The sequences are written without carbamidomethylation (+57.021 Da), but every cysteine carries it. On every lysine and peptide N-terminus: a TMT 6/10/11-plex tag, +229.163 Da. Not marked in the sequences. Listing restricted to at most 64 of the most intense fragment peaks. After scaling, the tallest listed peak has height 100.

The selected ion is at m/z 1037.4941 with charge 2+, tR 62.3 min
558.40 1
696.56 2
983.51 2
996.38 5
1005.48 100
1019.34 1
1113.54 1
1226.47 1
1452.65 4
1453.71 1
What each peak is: y12 1452.65, y12 13C 1453.71
Peptide call: TSGM(ox)PEICQEYSGTLR - 0.90
Modified residues: oxidation on M4
Elemental formula: C83[13C]4H141N22[15N]O31S2
Calculated monoisotopic mass: 2072.9710 Da
Precursor mass error: +1.3 ppm
Bond coverage: 1 of 15
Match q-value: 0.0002
Protein match: Desmoglein-1 (DSG1, Q02413)
Location: 662-677
Organism: Homo sapiens
Neutral mass: 2072.974 Da

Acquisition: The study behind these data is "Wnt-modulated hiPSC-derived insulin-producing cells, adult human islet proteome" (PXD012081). Taxonomy: Homo sapiens. Sample details: run type: fraction series; material: hiPSC-derived pancreatic endocrine cells and adult pancreatic islets (mixed in TMT pool); extract: basic pH reversed-phase peptide fraction. The protease used was trypsin. Fragmentation by CID; spectra measured on Orbitrap Fusion. Low-resolution MS/MS; allow 0.5 m/z on fragment masses.